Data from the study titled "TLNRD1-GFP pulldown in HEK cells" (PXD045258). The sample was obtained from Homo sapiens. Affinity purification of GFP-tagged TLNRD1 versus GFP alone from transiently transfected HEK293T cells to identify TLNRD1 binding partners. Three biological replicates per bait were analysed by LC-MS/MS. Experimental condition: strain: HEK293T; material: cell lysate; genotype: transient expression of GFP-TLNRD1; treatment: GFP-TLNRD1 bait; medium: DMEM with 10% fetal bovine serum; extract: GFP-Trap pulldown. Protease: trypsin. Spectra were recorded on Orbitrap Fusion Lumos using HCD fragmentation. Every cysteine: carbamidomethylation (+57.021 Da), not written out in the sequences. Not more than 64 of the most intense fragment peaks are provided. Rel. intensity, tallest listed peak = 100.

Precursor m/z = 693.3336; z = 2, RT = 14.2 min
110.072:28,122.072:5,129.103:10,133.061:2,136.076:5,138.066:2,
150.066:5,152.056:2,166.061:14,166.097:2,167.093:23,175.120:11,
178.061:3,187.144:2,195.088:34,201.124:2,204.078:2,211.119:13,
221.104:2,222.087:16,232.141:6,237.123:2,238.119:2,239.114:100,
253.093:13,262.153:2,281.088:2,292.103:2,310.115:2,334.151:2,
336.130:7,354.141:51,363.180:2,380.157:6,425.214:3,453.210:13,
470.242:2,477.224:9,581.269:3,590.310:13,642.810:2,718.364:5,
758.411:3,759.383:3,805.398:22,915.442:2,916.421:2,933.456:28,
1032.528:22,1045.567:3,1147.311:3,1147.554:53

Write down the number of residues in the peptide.
The peptide has 12 residues.

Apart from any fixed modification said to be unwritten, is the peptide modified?
No, none.

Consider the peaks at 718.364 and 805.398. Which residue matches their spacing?
Gap: 87.034 | Match: serine (S) | Residue mass: 87.032

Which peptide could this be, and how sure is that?
* THDVQSQLNMGR (prob. 99%)

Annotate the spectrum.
{"175.120": "y1", "232.141": "y2", "363.180": "y3", "477.224": "y4", "590.310": "y5", "718.364": "y6", "805.398": "y7", "933.456": "y8", "1032.528": "y9", "1147.554": "y10", "642.810": "y11++", "239.114": "b2", "354.141": "b3", "453.210": "b4", "581.269": "b5", "915.442": "y8-H2O", "916.421": "y8-NH3", "221.104": "b2-H2O", "336.130": "b3-H2O", "211.119": "a2", "425.214": "a4", "253.093": "internal-HD", "110.072": "immonium H"}

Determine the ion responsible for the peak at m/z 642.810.
Assignment for m/z 642.810: y11++, i.e. the last 11 residues (HDVQSQLNMGR), charge 2+.

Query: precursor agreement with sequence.
The calculated m/z is 693.3331, so the error is +0.6 ppm.

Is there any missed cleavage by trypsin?
Zero.

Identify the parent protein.
Talin rod domain-containing protein 1 (TLNRD1, Q9H1K6), residues 93 to 104.